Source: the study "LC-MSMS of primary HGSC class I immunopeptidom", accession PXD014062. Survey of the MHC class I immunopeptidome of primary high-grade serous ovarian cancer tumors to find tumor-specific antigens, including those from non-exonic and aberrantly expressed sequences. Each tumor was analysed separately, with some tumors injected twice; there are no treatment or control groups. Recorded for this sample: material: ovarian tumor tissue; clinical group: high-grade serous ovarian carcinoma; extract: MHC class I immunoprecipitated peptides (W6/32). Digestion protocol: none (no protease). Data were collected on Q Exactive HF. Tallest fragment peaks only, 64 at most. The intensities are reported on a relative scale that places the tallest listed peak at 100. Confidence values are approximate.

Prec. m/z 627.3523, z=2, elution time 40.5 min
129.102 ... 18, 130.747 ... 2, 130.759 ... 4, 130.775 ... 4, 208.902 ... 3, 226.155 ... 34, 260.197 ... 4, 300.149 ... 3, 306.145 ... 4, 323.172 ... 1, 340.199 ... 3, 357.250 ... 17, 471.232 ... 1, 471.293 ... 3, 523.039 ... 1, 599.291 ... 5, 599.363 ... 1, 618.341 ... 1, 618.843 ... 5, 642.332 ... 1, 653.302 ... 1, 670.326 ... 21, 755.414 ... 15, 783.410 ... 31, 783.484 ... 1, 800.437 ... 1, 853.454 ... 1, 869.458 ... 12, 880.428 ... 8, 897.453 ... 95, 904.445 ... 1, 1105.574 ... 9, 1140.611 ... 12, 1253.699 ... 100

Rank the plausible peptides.
REANQAINPKL
ID confidence: firm

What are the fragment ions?
260.197: y_2, 357.250: y_3, 471.293: y_4, 471.232: b_4, 599.291: b_5, 300.149: b_5++, 670.326: b_6, 783.410: b_7, 897.453: b_8, 653.302: b_6-NH3, 880.428: b_8-NH3, 1105.574: b_10-NH3, 642.332: a_6, 755.414: a_7, 869.458: a_8, 618.341: prec-H2O++, 618.843: prec-NH3++, 1253.699: prec, 226.155: PK internal, 340.199: NPK internal

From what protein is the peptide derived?
Probable ATP-dependent RNA helicase DDX5 (DDX5, P17844), residues 461 to 471.